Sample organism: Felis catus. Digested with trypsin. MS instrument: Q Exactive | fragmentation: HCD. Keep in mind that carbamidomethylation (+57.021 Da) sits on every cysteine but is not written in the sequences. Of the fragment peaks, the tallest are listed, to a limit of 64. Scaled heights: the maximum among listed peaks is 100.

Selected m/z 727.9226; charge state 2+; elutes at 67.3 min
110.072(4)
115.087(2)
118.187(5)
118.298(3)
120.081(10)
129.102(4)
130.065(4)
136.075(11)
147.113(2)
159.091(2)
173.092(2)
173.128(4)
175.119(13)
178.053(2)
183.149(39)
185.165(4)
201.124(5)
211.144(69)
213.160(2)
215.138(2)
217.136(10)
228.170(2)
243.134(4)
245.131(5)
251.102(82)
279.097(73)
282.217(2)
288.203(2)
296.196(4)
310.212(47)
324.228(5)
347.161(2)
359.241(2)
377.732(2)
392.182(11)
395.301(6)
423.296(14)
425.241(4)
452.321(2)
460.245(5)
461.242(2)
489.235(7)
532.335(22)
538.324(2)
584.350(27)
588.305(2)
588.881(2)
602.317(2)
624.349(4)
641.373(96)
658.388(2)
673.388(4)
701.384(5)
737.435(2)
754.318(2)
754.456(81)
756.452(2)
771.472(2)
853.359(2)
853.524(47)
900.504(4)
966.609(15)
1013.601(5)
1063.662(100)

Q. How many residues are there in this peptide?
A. Residues: 13.

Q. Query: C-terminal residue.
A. Arginine, symbol R.

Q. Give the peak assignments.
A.
y1 175.12
y2 288.20
y3 359.24
y5 584.35
y6 641.37
y7 754.46
y7++ 377.73
y8 853.52
y9 966.61
y10 1063.66
y10++ 532.34
y11++ 588.88
b2 279.10
b3 392.18
b4 489.24
b5 602.32
b6 701.38
y6-NH3 624.35
y7-NH3 737.44
a2 251.10
a4 461.24
a6 673.39
internal LP-CO 183.15
internal LV-CO 185.17
internal LP 211.14
internal LV 213.16
internal PLV 310.21
internal LPL 324.23
internal LPLV 423.30
imm Y 136.08

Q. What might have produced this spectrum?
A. DYLPLVLGPQALR, 0.99

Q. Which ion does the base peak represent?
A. m/z 1063.662: y10, the last 10 residues (PLVLGPQALR), charge 1+.